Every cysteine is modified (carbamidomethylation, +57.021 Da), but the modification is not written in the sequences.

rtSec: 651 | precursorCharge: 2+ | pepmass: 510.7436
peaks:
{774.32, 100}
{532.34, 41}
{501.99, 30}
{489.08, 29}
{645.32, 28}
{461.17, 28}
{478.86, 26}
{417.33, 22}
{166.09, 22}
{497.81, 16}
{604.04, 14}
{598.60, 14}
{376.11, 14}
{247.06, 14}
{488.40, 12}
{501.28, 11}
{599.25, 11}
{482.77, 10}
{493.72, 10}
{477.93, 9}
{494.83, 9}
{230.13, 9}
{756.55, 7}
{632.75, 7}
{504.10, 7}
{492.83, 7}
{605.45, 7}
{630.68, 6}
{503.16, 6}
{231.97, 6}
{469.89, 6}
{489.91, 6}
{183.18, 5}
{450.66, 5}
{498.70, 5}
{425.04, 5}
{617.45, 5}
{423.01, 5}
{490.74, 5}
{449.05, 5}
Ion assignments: 231.97 y2, 417.33 y4, 532.34 y5, 645.32 y6, 774.32 y7, 247.06 b2, 376.11 b3, 489.08 b4, 604.04 b5, 461.17 y8 2+ or a4, 501.99 precursor-H2O 2+, 489.91 b4 13C
Assignment: VM[+15.9949]EIDGQGR [almost certain]
Mods: oxidation on M2
Matched intensity: 57%
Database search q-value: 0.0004
Source protein: Polyribonucleotide nucleotidyltransferase (pnp, A0A1F2PEK1)
Position in protein: 672-680
Residues the ladder does not order: V1-M2, G6-Q7, G8-R9

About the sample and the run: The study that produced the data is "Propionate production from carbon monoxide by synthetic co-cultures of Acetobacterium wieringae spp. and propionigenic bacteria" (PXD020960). Species listed for the study: Acetobacterium wieringae and Anaerotignum neopropionicum DSM 3847. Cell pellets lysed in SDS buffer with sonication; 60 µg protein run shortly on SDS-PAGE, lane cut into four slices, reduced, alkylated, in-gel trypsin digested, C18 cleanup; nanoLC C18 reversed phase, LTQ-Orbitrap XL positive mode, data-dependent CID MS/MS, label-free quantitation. Sample conditions: strain: Acetobacterium wieringae strain JM + Anaerotignum neopropionicum DSM 3847; material: cell pellet; treatment: carbon monoxide with 20 mM acetate; medium: basal medium with 1 mM formate, 0.1 g/L yeast extract, 20 mM acetate, CO/N2/CO2 (50:30:20) headspace; time: day 4; extract: SDS lysate, in-gel trypsin digest; fraction: gel slice 2. Enzymatic digestion was performed using trypsin. Acquired with CID fragmentation. MS2 resolution: low (0.5 m/z tolerance).